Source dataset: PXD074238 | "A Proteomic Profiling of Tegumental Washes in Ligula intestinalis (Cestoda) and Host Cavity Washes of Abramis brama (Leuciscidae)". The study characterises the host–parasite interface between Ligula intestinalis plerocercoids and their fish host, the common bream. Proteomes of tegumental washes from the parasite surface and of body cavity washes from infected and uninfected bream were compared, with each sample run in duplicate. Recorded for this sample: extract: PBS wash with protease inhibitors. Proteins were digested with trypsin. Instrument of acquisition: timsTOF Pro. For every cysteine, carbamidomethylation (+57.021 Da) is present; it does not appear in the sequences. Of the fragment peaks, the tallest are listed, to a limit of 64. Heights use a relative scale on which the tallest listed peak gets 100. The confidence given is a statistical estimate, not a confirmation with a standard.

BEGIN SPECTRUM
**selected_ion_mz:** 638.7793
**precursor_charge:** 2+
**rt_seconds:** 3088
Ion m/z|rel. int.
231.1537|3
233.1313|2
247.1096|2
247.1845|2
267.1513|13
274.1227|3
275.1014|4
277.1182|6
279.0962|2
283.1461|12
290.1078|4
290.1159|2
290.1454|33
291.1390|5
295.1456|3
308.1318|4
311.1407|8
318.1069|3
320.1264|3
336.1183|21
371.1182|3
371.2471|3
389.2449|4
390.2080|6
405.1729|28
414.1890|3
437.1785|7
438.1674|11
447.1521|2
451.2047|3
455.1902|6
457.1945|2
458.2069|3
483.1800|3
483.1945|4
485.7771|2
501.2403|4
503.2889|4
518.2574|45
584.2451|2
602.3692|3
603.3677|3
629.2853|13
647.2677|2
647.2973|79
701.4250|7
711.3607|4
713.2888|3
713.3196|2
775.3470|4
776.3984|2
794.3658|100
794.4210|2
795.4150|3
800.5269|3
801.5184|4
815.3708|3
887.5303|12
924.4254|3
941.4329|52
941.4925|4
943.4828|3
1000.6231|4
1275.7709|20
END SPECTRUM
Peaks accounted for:
m/z 277.1182: internal FE
m/z 279.0962: internal DY
m/z 283.1461: internal YF-CO
m/z 290.1454: y2
m/z 295.1456: internal FF
m/z 311.1407: internal YF
m/z 318.1069: b3-H2O
m/z 336.1183: b3
m/z 405.1729: y3
m/z 458.2069: internal YFF
m/z 518.2574: y4
m/z 629.2853: y5-H2O
m/z 647.2973: y5
m/z 794.3658: y6
m/z 941.4329: y7
Leading candidate: GDYFFELDDR - 99%
Bond coverage: 6 of 9
Neutral mass: 1275.544 Da
Order not fixed by the main ion series: G1-Y3, D9-R10